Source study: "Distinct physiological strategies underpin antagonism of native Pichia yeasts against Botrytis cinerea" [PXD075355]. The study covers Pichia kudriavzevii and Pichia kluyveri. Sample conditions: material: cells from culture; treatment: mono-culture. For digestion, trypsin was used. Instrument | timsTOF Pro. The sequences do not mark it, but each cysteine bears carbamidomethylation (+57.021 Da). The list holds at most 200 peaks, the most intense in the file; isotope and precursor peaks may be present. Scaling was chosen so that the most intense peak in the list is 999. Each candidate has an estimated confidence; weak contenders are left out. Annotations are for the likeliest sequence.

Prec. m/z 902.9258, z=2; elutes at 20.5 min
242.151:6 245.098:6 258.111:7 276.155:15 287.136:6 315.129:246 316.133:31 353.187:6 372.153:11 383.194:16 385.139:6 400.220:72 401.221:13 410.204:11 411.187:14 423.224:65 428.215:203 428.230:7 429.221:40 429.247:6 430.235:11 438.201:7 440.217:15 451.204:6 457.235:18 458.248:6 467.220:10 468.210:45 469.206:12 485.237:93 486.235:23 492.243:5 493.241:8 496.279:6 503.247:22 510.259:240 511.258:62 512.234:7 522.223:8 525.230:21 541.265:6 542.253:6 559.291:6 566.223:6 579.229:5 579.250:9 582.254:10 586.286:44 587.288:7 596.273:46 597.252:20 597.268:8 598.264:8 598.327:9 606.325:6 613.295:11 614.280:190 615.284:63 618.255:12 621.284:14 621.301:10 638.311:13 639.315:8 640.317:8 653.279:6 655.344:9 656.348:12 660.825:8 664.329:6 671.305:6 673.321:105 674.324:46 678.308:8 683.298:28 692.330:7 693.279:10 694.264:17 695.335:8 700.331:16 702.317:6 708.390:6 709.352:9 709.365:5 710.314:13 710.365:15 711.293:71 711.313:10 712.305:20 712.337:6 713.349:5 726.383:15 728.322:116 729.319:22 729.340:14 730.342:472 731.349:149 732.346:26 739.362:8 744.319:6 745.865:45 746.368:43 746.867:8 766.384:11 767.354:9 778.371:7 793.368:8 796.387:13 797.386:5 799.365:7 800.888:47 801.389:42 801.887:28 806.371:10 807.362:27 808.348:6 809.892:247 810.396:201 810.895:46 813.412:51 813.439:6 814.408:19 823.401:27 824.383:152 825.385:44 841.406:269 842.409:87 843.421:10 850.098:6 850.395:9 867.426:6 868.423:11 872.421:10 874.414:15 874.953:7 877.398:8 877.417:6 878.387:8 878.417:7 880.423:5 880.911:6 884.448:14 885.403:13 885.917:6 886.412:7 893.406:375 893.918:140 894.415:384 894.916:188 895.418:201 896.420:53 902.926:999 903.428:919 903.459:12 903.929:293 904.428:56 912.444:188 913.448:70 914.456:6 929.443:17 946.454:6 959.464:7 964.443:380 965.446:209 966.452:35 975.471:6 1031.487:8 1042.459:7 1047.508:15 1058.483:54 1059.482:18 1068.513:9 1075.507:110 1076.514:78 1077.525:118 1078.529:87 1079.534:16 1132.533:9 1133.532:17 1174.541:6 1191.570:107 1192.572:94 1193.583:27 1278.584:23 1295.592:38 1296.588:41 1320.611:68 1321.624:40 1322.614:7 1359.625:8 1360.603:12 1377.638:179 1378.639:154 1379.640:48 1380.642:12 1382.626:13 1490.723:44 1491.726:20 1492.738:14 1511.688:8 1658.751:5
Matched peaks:
- 276.155: y_2
- 423.224: y_3
- 510.259: y_4
- 673.321: y_5
- 730.342: y_6
- 893.406: y_7
- 964.443: y_8
- 1077.525: y_9
- 1191.570: y_10
- 1320.611: y_11
- 1377.638: y_12
- 1490.723: y_13
- 745.865: y_13^2
- 809.892: y_14^2
- 874.414: y_15^2
- 315.129: b_3
- 428.215: b_4
- 485.237: b_5
- 614.280: b_6
- 728.322: b_7
- 841.406: b_8
- 912.444: b_9
- 1075.507: b_10
- 1132.533: b_11
- 1295.592: b_12
- 1382.626: b_13
- 492.243: y_4-H2O
- 712.337: y_6-H2O
- 1174.541: y_10-NH3
- 1359.625: y_12-H2O
- 1360.603: y_12-NH3
- 800.888: y_14-H2O^2
- 410.204: b_4-H2O
- 411.187: b_4-NH3
- 468.210: b_5-NH3
- 596.273: b_6-H2O
- 597.252: b_6-NH3
- 710.314: b_7-H2O
- 711.293: b_7-NH3
- 823.401: b_8-H2O
- 824.383: b_8-NH3
- 1058.483: b_10-NH3
- 1511.688: b_14-H2O
- 287.136: a_3
- 400.220: a_4
- 586.286: a_6
- 700.331: a_7
- 813.412: a_8
- 884.448: a_9
- 1047.508: a_10
- 894.415: p-NH3^2
- 902.926: p^2
- 242.151: internal-QL
- 258.111: internal-EQ
- 316.133: b_3 iso1
- 401.221: a_4 iso1
- 429.221: b_4 iso1
- 486.235: b_5 iso1
- 511.258: y_4 iso1
- 587.288: a_6 iso1
- 615.284: b_6 iso1
- 674.324: y_5 iso1
- 711.313: b_7-H2O iso1
- 729.319: b_7 iso1
- 731.349: y_6 iso1
- 732.346: y_6 iso2
- 746.368: y_13^2 iso1
- 746.867: y_13^2 iso2
- 801.389: y_14-H2O^2 iso1
- 801.887: y_14-H2O^2 iso2
- 810.396: y_14^2 iso1
- 810.895: y_14^2 iso2
- 814.408: a_8 iso1
- 825.385: b_8-NH3 iso1
- 842.409: b_8 iso1
- 894.916: p-NH3^2 iso1
- 895.418: p-NH3^2 iso2
- 903.428: p^2 iso1
- 903.929: p^2 iso2
- 904.428: p^2 iso3
- 913.448: b_9 iso1
- 914.456: b_9 iso2
- 965.446: y_8 iso1
- 966.452: y_8 iso2
- 1059.482: b_10-NH3 iso1
- 1076.514: b_10 iso1
- 1078.529: y_9 iso1
- 1079.534: y_9 iso2
- 1192.572: y_10 iso1
- 1193.583: y_10 iso2
- 1296.588: b_12 iso1
- 1321.624: y_11 iso1
- 1378.639: y_12 iso1
- 1379.640: y_12 iso2
- 1380.642: y_12 iso3
- 1491.726: y_13 iso1
- 1492.738: y_13 iso2
Hits: {"GEQLGENLAYGYSFEK": "secure"}
Formula: C81H117N19O28
Calculated monoisotopic mass: 1803.8315 Da
Precursor error: +3.0 ppm
Matched intensity: 89%
Backbone bonds with an ion: 14 of 15
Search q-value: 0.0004
Neutral mass: 1803.837 Da
Residues the ladder does not order: E15-K16